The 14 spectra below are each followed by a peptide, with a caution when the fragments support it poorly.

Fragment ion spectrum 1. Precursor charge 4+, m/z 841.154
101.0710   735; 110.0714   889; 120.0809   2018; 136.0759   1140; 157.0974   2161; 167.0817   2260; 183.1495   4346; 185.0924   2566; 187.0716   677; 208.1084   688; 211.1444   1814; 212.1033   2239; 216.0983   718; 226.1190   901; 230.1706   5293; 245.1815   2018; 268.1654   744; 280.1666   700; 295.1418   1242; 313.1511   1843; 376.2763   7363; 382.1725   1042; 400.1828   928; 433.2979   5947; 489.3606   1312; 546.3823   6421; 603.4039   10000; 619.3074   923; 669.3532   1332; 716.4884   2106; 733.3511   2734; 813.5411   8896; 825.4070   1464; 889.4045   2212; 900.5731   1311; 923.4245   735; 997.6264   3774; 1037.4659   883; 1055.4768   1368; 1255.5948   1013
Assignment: [TMT6plex]-M[Oxidation]QNNSS[Phospho]PSISPNTSFTSDGSPSPLGGIK[TMT6plex] (prob. 0.45); alternatively [TMT6plex]-M[Oxidation]QNNS[Phospho]SPSISPNTSFTSDGSPSPLGGIK[TMT6plex] (prob. 0.20); alternatively [TMT6plex]-M[Oxidation]QNNSSPSIS[Phospho]PNTSFTSDGSPSPLGGIK[TMT6plex] (prob. 0.10)
Measured neutral mass: 3360.587 Da
Ions assigned for the leading candidate: immonium Q (101.0710) | immonium F (120.0809) | int(PS-CO) (157.0974) | int(PS-H2O) (167.0817) | int(PL-CO) (183.1495) | int(PS) (185.0924) | int(PL) (211.1444) | int(PN) (212.1033) | int(NT) (216.0983) | whole tag (230.1706) | y2²⁺ (245.1815) | int(PLG) (268.1654) | int(PNT-H2O) (295.1418) | int(PNT) (313.1511) | y1 (376.2763) | int(SPNT) (400.1828) | y2 (489.3606) | y3 (546.3823) | y4 (603.4039) | b3 (619.3074) | b4-CH4SO (669.3532) | y5 (716.4884) | b4 (733.3511) | y6 (813.5411) | b6-H3PO4 (889.4045) | y7 (900.5731) | y8 (997.6264)

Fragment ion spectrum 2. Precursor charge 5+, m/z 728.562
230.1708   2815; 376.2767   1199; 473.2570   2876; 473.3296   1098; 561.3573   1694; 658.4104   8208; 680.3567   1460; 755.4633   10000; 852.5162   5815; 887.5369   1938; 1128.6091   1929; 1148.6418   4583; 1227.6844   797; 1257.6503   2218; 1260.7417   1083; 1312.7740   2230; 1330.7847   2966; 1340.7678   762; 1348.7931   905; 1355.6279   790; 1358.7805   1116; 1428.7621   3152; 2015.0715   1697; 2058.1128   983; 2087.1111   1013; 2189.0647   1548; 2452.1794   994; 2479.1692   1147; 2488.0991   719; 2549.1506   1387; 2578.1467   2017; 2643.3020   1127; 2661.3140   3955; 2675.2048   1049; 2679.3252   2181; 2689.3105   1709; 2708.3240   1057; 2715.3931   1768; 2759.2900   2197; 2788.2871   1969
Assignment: [TMT6plex]-SSS[Phospho]PAGETEGDREPQARPGEGTAPLPPPGQK[TMT6plex] (prob. 0.40); alternatively [TMT6plex]-SS[Phospho]SPAGETEGDREPQARPGEGTAPLPPPGQK[TMT6plex] (prob. 0.10); alternatively [TMT6plex]-S[Phospho]SSPAGETEGDREPQARPGEGTAPLPPPGQK[TMT6plex] (prob. 0.05)
Measured neutral mass: 3637.774 Da
Ions assigned for the leading candidate: whole tag (230.1708) | y1 (376.2767) | b3-H3PO4 (473.2570) | y3 (561.3573) | y4 (658.4104) | y5 (755.4633) | y6 (852.5162) | b23-H3PO4 (2479.1692) | b22-H2O (2488.0991) | b25-H3PO4 (2689.3105)

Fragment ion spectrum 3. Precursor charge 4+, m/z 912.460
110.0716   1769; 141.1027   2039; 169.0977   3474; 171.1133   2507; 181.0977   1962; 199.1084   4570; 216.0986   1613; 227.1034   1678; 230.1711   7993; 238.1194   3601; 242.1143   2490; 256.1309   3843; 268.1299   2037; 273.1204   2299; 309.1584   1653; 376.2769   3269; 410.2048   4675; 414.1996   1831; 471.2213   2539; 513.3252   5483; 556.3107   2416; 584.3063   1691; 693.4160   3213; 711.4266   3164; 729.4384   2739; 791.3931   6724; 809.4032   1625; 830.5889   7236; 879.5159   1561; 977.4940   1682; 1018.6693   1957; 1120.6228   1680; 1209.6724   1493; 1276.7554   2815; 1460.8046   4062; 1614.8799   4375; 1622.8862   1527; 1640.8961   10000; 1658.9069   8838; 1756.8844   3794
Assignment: [TMT6plex]-TLS[Phospho]PTPASATAPTSQGIPTS[Phospho]DEESTPK[TMT6plex]K[TMT6plex] (prob. 0.70); alternatively [TMT6plex]-TLS[Phospho]PTPASATAPTSQGIPT[Phospho]SDEESTPK[TMT6plex]K[TMT6plex] (prob. 0.15)
Taxon: Homo sapiens
Measured neutral mass: 3645.811 Da
Ions assigned for the leading candidate: int(PA-CO) (141.1027) | int(PA) (169.0977) | int(GI) (171.1133) | int(PT-H2O) (181.0977) | int(PT) (199.1084) | int(SQ) (216.0986) | whole tag (230.1711) | int(PAS-H2O) (238.1194) | int(PAS) (256.1309) | int(SQG) (273.1204) | y1 (376.2769) | int(PTSQ) (414.1996) | int(PTSQG) (471.2213) | b3-H3PO4 (513.3252) | int(PTSQGI) (584.3063) | b5-H3PO4 (711.4266) | b5-H2O (791.3931) | b5 (809.4032) | y3 (830.5889) | b7-H3PO4 (879.5159) | b7 (977.4940) | y5 (1018.6693) | b11-H3PO4 (1209.6724) | y7 (1276.7554) | y9-H3PO4 (1460.8046) | y11-H3PO4 (1658.9069) | y11 (1756.8844)

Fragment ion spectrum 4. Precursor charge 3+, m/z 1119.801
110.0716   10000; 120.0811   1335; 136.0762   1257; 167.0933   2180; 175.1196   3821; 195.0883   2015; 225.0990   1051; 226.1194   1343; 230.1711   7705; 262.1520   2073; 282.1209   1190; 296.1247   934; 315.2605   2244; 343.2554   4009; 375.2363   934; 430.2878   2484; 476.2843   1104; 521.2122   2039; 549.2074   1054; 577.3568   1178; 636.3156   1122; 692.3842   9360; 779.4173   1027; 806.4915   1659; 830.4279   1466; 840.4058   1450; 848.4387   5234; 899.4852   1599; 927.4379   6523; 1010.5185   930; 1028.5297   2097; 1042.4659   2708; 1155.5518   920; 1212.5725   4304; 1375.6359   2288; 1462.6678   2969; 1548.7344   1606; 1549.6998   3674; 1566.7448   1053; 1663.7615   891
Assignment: [TMT6plex]-LSFDSS[Phospho]PTSS[Phospho]TDGHSSYGLDSGFC[Carbamidomethyl]TISR (prob. 0.30); alternatively [TMT6plex]-LSFDSS[Phospho]PTS[Phospho]STDGHSSYGLDSGFC[Carbamidomethyl]TISR (prob. 0.30); alternatively [TMT6plex]-LSFDSS[Phospho]PTSST[Phospho]DGHSSYGLDSGFC[Carbamidomethyl]TISR (prob. 0.20); alternatively [TMT6plex]-LSFDSS[Phospho]PT[Phospho]SSTDGHSSYGLDSGFC[Carbamidomethyl]TISR (prob. 0.15)
Taxon: Homo sapiens
Measured neutral mass: 3356.381 Da
Ions assigned for the leading candidate: immonium H (110.0716) | immonium F (120.0811) | immonium Y (136.0762) | int(GH-CO) (167.0933) | y1 (175.1196) | int(GH) (195.0883) | int(HS) (225.0990) | whole tag (230.1711) | y2 (262.1520) | int(GHS) (282.1209) | a1 (315.2605) | b1 (343.2554) | y3 (375.2363) | b2 (430.2878) | y4 (476.2843) | b3 (577.3568) | y5 (636.3156) | b4 (692.3842) | b5 (779.4173) | y7 (840.4058) | b6-H3PO4 (848.4387) | y8 (927.4379) | y9 (1042.4659) | y10 (1155.5518) | y11 (1212.5725) | y12 (1375.6359) | y13 (1462.6678) | y14 (1549.6998)

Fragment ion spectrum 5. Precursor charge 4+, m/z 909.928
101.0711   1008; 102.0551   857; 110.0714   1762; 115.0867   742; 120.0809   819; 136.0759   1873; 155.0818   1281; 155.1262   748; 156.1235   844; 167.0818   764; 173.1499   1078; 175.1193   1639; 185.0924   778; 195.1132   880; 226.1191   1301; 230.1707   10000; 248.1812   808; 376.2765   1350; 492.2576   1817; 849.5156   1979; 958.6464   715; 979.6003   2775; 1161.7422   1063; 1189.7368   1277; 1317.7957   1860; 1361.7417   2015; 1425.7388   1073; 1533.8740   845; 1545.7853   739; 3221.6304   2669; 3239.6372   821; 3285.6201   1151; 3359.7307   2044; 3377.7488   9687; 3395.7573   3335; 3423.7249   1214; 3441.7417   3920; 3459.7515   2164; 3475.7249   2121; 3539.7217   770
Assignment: [TMT6plex]-SGFTK[TMT6plex]PIQSENS[Phospho]DS[Phospho]DSNM[Oxidation]VEK[TMT6plex]PYGR (prob. 0.70); alternatively [TMT6plex]-SGFTK[TMT6plex]PIQS[Phospho]ENS[Phospho]DSDSNM[Oxidation]VEK[TMT6plex]PYGR (prob. 0.05); alternatively [TMT6plex]-SGFTK[TMT6plex]PIQS[Phospho]ENSDS[Phospho]DSNM[Oxidation]VEK[TMT6plex]PYGR (prob. 0.05)
Taxon: Homo sapiens
Measured neutral mass: 3635.683 Da
Ions assigned for the leading candidate: immonium Q (101.0711) | immonium E (102.0551) | immonium F (120.0809) | immonium Y (136.0759) | y1 (175.1193) | whole tag (230.1707) | y4 (492.2576) | y5 (849.5156) | b5 (979.6003) | a7 (1161.7422) | b7 (1189.7368) | b8 (1317.7957) | y10-CH4SO (1361.7417) | y10 (1425.7388) | b10 (1533.8740)

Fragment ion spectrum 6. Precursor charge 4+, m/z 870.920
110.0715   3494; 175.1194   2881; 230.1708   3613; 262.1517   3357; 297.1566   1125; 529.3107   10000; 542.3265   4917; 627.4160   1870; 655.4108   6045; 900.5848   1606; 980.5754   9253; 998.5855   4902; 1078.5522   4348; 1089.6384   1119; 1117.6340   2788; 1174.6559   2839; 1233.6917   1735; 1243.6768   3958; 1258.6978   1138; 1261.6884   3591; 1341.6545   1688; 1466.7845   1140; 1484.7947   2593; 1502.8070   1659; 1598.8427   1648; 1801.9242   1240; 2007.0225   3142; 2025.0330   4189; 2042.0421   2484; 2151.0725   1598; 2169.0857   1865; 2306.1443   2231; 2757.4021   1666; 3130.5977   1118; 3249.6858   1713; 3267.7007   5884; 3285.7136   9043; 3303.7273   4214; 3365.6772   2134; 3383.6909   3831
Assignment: [TMT6plex]-RSS[Phospho]LPLDHGSPAQENPESEK[TMT6plex]SS[Phospho]PAVSR (prob. 0.35); alternatively [TMT6plex]-RS[Phospho]SLPLDHGSPAQENPESEK[TMT6plex]SS[Phospho]PAVSR (prob. 0.20); alternatively [TMT6plex]-RSS[Phospho]LPLDHGS[Phospho]PAQENPESEK[TMT6plex]SSPAVSR (prob. 0.05); alternatively [TMT6plex]-RSS[Phospho]LPLDHGSPAQENPESEK[TMT6plex]S[Phospho]SPAVSR (prob. 0.05)
Measured neutral mass: 3479.651 Da
Ions assigned for the leading candidate: immonium H (110.0715) | y1 (175.1194) | whole tag (230.1708) | y2 (262.1517) | int(PAQ) (297.1566) | y5 (529.3107) | b3-H3PO4 (542.3265) | b4-H3PO4 (655.4108) | b7-H3PO4 (980.5754) | b7 (1078.5522) | b8-H3PO4 (1117.6340) | b9-H3PO4 (1174.6559) | y10-H3PO4 (1258.6978) | b10-H3PO4 (1261.6884) | b10-H2O (1341.6545) | y12-H3PO4 (1484.7947) | y13-H3PO4 (1598.8427)

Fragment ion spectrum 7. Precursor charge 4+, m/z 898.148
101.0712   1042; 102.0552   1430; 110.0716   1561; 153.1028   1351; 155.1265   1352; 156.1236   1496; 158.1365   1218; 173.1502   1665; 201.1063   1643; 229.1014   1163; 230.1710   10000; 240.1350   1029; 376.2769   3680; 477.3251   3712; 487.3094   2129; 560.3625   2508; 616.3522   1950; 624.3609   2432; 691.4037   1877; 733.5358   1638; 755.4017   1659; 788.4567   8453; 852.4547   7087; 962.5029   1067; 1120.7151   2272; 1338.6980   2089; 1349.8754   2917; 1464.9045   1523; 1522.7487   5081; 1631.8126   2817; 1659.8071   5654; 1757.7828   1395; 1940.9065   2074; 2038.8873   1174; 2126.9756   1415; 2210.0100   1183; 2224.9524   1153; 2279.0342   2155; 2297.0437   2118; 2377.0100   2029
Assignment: [TMT6plex]-TEEK[TMT6plex]YGGDS[Phospho]DHPS[Phospho]DGETSVQPMM[Oxidation]TK[TMT6plex] (prob. 0.60); alternatively [TMT6plex]-TEEK[TMT6plex]YGGDS[Phospho]DHPSDGETS[Phospho]VQPMM[Oxidation]TK[TMT6plex] (prob. 0.10); alternatively [TMT6plex]-TEEK[TMT6plex]YGGDS[Phospho]DHPSDGET[Phospho]SVQPMM[Oxidation]TK[TMT6plex] (prob. 0.05); alternatively [TMT6plex]-T[Phospho]EEK[TMT6plex]YGGDSDHPS[Phospho]DGETSVQPMM[Oxidation]TK[TMT6plex] (prob. 0.05)
Taxon: Homo sapiens
Measured neutral mass: 3588.563 Da
Ions assigned for the leading candidate: immonium Q (101.0712) | immonium E (102.0552) | immonium H (110.0716) | whole tag (230.1710) | y1 (376.2769) | y2 (477.3251) | y3-CH4SO (560.3625) | int(EEK[TMT6plex]) (616.3522) | y3 (624.3609) | y4-CH4SO (691.4037) | y4 (755.4017) | y5-CH4SO (788.4567) | y5 (852.4547) | y6-H2O (962.5029) | b8 (1338.6980) | b10-H3PO4 (1522.7487) | b11-H3PO4 (1659.8071) | b11 (1757.7828) | b14-H3PO4 (2038.8873) | b16-H3PO4 (2224.9524)

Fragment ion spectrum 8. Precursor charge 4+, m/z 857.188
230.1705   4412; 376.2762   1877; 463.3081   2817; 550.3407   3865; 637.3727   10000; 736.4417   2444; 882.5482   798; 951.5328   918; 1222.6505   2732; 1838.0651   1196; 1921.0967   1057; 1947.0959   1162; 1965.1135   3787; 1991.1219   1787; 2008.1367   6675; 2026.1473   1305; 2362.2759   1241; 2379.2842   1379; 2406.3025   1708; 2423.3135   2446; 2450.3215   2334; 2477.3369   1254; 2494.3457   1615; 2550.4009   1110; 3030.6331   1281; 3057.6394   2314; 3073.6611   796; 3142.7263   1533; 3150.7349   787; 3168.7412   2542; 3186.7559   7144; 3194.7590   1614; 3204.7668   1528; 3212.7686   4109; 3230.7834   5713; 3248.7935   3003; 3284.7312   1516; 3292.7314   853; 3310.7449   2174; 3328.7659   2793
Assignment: [TMT6plex]-ERPVQS[Phospho]LK[TMT6plex]TSRDTS[Phospho]PSSGSAVSSSK[TMT6plex] (prob. 0.25); alternatively [TMT6plex]-ERPVQSLK[TMT6plex]TS[Phospho]RDTS[Phospho]PSSGSAVSSSK[TMT6plex] (prob. 0.20); alternatively [TMT6plex]-ERPVQSLK[TMT6plex]T[Phospho]SRDTS[Phospho]PSSGSAVSSSK[TMT6plex] (prob. 0.15)
Measured neutral mass: 3424.723 Da
Ions assigned for the leading candidate: whole tag (230.1705) | y1 (376.2762) | y2 (463.3081) | y3 (550.3407) | y4 (637.3727) | y5 (736.4417) | y8 (951.5328) | y11 (1222.6505) | b12-H3PO4 (1838.0651)

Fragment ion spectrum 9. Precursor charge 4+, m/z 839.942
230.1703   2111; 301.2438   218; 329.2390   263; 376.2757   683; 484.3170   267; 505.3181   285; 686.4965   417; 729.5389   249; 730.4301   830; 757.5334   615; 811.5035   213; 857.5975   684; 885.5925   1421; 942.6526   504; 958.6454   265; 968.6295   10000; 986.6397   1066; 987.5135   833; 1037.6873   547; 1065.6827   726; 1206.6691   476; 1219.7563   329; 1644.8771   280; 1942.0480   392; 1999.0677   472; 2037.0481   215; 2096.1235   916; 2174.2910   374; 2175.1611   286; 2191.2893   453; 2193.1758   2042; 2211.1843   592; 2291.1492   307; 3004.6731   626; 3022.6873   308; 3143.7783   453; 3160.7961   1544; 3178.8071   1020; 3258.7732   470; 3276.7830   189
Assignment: [TMT6plex]-VK[TMT6plex]AQT[Phospho]PPGPSLSGSK[TMT6plex]S[Phospho]PC[Carbamidomethyl]PQEK[TMT6plex] (prob. 0.65); alternatively [TMT6plex]-VK[TMT6plex]AQT[Phospho]PPGPSLSGS[Phospho]K[TMT6plex]SPC[Carbamidomethyl]PQEK[TMT6plex] (prob. 0.15); alternatively [TMT6plex]-VK[TMT6plex]AQT[Phospho]PPGPSLS[Phospho]GSK[TMT6plex]SPC[Carbamidomethyl]PQEK[TMT6plex] (prob. 0.10); alternatively [TMT6plex]-VK[TMT6plex]AQT[Phospho]PPGPS[Phospho]LSGSK[TMT6plex]SPC[Carbamidomethyl]PQEK[TMT6plex] (prob. 0.05)
Taxon: Homo sapiens
Measured neutral mass: 3355.739 Da
Ions assigned for the leading candidate: whole tag (230.1703) | a1 (301.2438) | b1 (329.2390) | y1 (376.2757) | y2 (505.3181) | b2 (686.4965) | a3 (729.5389) | y4 (730.4301) | b3 (757.5334) | a4 (857.5975) | b4 (885.5925) | b5-H3PO4 (968.6295) | y6 (987.5135) | b6-H3PO4 (1065.6827) | b8-H3PO4 (1219.7563) | y11-H3PO4 (1644.8771) | y14-H3PO4 (1942.0480) | y15-H3PO4 (1999.0677) | y16-H3PO4 (2096.1235) | y17-H3PO4 (2193.1758) | y17 (2291.1492)

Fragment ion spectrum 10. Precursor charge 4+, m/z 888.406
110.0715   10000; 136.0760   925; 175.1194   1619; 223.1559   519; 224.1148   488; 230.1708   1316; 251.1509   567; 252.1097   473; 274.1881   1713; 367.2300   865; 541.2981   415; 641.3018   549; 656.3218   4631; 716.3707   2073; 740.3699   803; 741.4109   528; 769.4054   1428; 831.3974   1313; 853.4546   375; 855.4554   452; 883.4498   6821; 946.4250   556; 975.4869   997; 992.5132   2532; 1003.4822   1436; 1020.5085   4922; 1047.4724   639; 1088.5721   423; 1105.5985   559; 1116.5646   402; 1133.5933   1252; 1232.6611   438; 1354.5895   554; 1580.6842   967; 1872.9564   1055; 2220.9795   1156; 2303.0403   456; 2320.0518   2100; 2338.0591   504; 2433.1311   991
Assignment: [TMT6plex]-HSSDINHLVTQGRES[Phospho]PEGSYTDDANQEVR (prob. 0.85); alternatively [TMT6plex]-HSSDINHLVT[Phospho]QGRESPEGSYTDDANQEVR (prob. 0.10)
Mods: a TMT 6/10/11-plex tag on the N-terminus and phosphorylation on S15
Monoisotopic mass: 3549.5961 Da
Bond coverage: 16 of 28
Taxon: Homo sapiens
Measured neutral mass: 3549.595 Da
Order not shown by the fragments: T10-S15, P16-E17, G18-Y20, A24-E27
Ions assigned for the leading candidate: immonium H (110.0715) | immonium Y (136.0760) | y1 (175.1194) | int(HL-CO) (223.1559) | int(NH-CO) (224.1148) | whole tag (230.1708) | int(HL) (251.1509) | int(NH) (252.1097) | y2 (274.1881) | b1 (367.2300) | b3 (541.2981) | b4 (656.3218) | y6 (716.3707) | a5 (741.4109) | b5 (769.4054) | y7 (831.3974) | a6 (855.4554) | b6 (883.4498) | y8 (946.4250) | a7 (992.5132) | b7-NH3 (1003.4822) | b7 (1020.5085) | y9 (1047.4724) | a8 (1105.5985) | b8-NH3 (1116.5646) | b8 (1133.5933) | b9 (1232.6611) | y12 (1354.5895) | y14 (1580.6842) | b15-H3PO4 (1872.9564) | y20-H3PO4 (2220.9795) | y21-H3PO4 (2320.0518) | y22-H3PO4 (2433.1311)

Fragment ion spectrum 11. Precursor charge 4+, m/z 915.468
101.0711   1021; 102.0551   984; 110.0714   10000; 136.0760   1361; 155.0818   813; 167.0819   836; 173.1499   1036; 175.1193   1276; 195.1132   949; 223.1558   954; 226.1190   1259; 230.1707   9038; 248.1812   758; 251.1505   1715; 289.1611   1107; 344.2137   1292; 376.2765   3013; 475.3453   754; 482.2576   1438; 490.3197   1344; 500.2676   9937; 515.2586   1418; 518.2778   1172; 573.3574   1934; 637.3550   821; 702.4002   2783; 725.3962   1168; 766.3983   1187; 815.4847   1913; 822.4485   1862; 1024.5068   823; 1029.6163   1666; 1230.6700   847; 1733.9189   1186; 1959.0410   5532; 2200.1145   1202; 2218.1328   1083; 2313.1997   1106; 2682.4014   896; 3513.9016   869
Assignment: [TMT6plex]-NSSPPPS[Phospho]PNK[TMT6plex]NNNAVDSGIHLTIEM[Oxidation]NK[TMT6plex] (prob. 0.65); alternatively [TMT6plex]-NSS[Phospho]PPPSPNK[TMT6plex]NNNAVDSGIHLTIEM[Oxidation]NK[TMT6plex] (prob. 0.15); alternatively [TMT6plex]-NSSPPPSPNK[TMT6plex]NNNAVDS[Phospho]GIHLTIEM[Oxidation]NK[TMT6plex] (prob. 0.05)
Taxon: Homo sapiens
Measured neutral mass: 3657.843 Da
Ions assigned for the leading candidate: immonium E (102.0551) | immonium H (110.0714) | int(PP) (195.1132) | int(IH-CO) (223.1558) | whole tag (230.1707) | int(IH) (251.1505) | b1 (344.2137) | y1 (376.2765) | y6-NH3²⁺ (482.2576) | y2 (490.3197) | b3-H2O (500.2676) | b3 (518.2778) | y3-CH4SO (573.3574) | y3 (637.3550) | y4-CH4SO (702.4002) | y4 (766.3983) | y5-CH4SO (815.4847) | y7-CH4SO (1029.6163) | y8 (1230.6700) | b15-H3PO4 (1959.0410) | b18-H3PO4 (2218.1328) | b22-H3PO4 (2682.4014)

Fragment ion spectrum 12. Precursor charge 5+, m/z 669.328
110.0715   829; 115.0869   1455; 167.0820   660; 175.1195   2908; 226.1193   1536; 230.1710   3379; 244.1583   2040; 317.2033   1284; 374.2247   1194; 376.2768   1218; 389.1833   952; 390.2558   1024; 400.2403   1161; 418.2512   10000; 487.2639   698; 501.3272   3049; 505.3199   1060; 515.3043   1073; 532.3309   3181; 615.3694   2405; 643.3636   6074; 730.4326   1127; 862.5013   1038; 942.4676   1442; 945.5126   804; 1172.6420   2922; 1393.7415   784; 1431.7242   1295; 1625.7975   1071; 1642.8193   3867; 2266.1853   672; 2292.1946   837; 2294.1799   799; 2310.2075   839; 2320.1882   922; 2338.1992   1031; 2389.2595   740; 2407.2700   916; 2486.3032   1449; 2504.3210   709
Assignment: [TMT6plex]-STPQPPS[Phospho]GK[TMT6plex]TT[Phospho]PNSGDVQVTEDAVRR (prob. 0.60); alternatively [TMT6plex]-STPQPPSGK[TMT6plex]T[Phospho]T[Phospho]PNSGDVQVTEDAVRR (prob. 0.20); alternatively [TMT6plex]-STPQPPS[Phospho]GK[TMT6plex]T[Phospho]TPNSGDVQVTEDAVRR (prob. 0.05)
Taxon: Homo sapiens
Measured neutral mass: 3341.604 Da
Ions assigned for the leading candidate: y1 (175.1195) | int(PQ) (226.1193) | whole tag (230.1710) | b1 (317.2033) | a2 (390.2558) | b2-H2O (400.2403) | b2 (418.2512) | y4 (501.3272) | b3 (515.3043) | a4 (615.3694) | b4 (643.3636) | y8 (945.5126) | y10 (1172.6420) | y13 (1431.7242) | y15-NH3 (1625.7975) | y15 (1642.8193)

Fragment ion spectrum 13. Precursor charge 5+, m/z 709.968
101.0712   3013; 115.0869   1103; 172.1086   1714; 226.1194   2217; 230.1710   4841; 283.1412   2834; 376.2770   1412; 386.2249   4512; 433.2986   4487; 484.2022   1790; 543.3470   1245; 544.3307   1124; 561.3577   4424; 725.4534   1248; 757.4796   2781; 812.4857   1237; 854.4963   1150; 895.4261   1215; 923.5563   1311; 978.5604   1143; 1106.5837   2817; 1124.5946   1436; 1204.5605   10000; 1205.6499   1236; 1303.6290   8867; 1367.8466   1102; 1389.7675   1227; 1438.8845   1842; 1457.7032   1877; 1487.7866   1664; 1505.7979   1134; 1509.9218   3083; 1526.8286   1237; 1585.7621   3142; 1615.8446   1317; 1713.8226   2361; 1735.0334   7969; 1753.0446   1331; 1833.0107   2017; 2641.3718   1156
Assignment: [TMT6plex]-SS[Phospho]PSARPPDVPGQQPQAAK[TMT6plex]SPS[Phospho]PVQGK[TMT6plex] (prob. 0.75); alternatively [TMT6plex]-S[Phospho]SPSARPPDVPGQQPQAAK[TMT6plex]SPS[Phospho]PVQGK[TMT6plex] (prob. 0.20); alternatively [TMT6plex]-SS[Phospho]PSARPPDVPGQQPQAAK[TMT6plex]S[Phospho]PSPVQGK[TMT6plex] (prob. 0.05)
Taxon: Homo sapiens
Measured neutral mass: 3544.804 Da
Ions assigned for the leading candidate: immonium Q (101.0712) | int(QP) (226.1194) | whole tag (230.1710) | int(PGQ) (283.1412) | y1 (376.2770) | b2-H3PO4 (386.2249) | y2 (433.2986) | b2 (484.2022) | y3-H2O (543.3470) | y3-NH3 (544.3307) | y3 (561.3577) | int(PQAAK[TMT6plex]) (725.4534) | y5 (757.4796) | int(PQAAK[TMT6plex]S) (812.4857) | b6 (895.4261) | y7-H3PO4 (923.5563) | b9-H3PO4 (1106.5837) | b9 (1204.5605) | b10-H3PO4 (1205.6499) | b10 (1303.6290) | y9-H3PO4 (1367.8466) | y10-H3PO4 (1438.8845) | b12 (1457.7032) | b13-H3PO4 (1487.7866) | y11-H3PO4 (1509.9218) | b13 (1585.7621) | b14-H3PO4 (1615.8446) | b14 (1713.8226) | y13-H3PO4 (1735.0334) | y13 (1833.0107)

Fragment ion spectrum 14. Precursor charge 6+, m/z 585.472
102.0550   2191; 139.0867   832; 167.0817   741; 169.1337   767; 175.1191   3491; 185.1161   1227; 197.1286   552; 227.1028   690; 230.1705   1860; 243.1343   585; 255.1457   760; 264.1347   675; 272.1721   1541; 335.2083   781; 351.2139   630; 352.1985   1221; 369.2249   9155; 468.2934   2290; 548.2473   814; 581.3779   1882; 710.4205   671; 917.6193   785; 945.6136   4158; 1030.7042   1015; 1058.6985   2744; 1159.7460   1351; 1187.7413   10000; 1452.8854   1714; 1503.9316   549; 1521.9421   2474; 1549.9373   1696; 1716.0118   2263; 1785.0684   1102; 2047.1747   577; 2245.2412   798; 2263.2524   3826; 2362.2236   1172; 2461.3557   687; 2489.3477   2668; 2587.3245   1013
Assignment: [TMT6plex]-SLTGK[TMT6plex]LEPVS[Phospho]PPS[Phospho]PPHTDPELELVPPR (prob. 0.50); alternatively [TMT6plex]-SLTGK[TMT6plex]LEPVS[Phospho]PPSPPHT[Phospho]DPELELVPPR (prob. 0.35)
Taxon: Homo sapiens
Measured neutral mass: 3506.788 Da
Ions assigned for the leading candidate: immonium E (102.0550) | int(PV-CO) (169.1337) | y1 (175.1191) | y3²⁺ (185.1161) | int(PV) (197.1286) | int(EP) (227.1028) | whole tag (230.1705) | int(LE) (243.1343) | y2-NH3 (255.1457) | y2 (272.1721) | y3-H2O (351.2139) | y3-NH3 (352.1985) | y3 (369.2249) | y4 (468.2934) | int(PPHTD) (548.2473) | y5 (581.3779) | y6 (710.4205) | a5 (917.6193) | b5 (945.6136) | a6 (1030.7042) | b6 (1058.6985) | a7 (1159.7460) | b7 (1187.7413) | b10-H3PO4 (1452.8854) | b11-H3PO4 (1549.9373) | b20-H3PO4 (2587.3245)

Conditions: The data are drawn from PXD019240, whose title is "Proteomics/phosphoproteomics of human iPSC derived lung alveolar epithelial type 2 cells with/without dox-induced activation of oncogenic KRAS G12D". Biological source: Homo sapiens. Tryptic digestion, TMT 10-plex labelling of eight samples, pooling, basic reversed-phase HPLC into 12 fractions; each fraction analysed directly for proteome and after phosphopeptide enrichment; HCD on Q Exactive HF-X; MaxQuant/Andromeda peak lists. Protease for the digest: trypsin. What were the spectra measured on? Q Exactive HF-X. Where isotope peaks gave a fragment's charge, it was converted to its singly charged m/z.